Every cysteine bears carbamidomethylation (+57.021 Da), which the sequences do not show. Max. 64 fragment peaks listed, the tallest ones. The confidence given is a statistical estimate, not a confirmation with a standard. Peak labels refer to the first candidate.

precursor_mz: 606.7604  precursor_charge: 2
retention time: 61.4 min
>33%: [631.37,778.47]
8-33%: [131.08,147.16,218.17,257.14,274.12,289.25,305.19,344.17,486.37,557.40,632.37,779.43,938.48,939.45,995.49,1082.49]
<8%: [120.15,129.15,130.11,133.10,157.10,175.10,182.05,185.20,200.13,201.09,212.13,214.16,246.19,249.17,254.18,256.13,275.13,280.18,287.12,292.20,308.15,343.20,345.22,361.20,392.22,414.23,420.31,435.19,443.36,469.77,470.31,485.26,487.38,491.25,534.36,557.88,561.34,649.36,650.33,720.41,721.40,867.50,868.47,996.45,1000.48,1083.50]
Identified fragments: y1 +K at 147.16; y3 +AA at 289.25; y4 +M at 420.31; y5 +N at 534.36; y6 +P at 631.37; y7 +F at 778.47; y8 +C at 938.48; y8 2+ at 469.77; y9 +G at 995.49; y10 +S at 1082.49; b1 +[Carbamyl]-S at 131.08; b3 +SG at 275.13; b4 +C at 435.19; y1-H2O at 129.15; b2-H2O at 200.13; b3-H2O at 257.14; b2 or y2 at 218.17; F immonium at 120.15; y6 13C at 632.37; y7 13C at 779.43; y8 13C at 939.45; y9 13C at 996.45; y10 13C at 1083.50
Sequence: [Carbamyl]-SSGCFPNMAAK
Match probability: 85%
Other candidates: none of these (prob. 15%)
PTMs: carbamylation on the N-terminus | Molecular formula: C49H77N15O17S2 | Monoisotopic mass: 1211.5063 Da | Bond coverage: 9 of 10 | Protein: Far upstream element-binding protein 3 (FUBP3, Q96I24) | Protein positions: 457-467 | Residues whose order the peaks leave open: none

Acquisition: Sampled organism(s): Homo sapiens. Enzyme: trypsin. Recorded with HCD fragmentation (instrument: Orbitrap Fusion Lumos). MS2 resolution: low (0.5 m/z tolerance).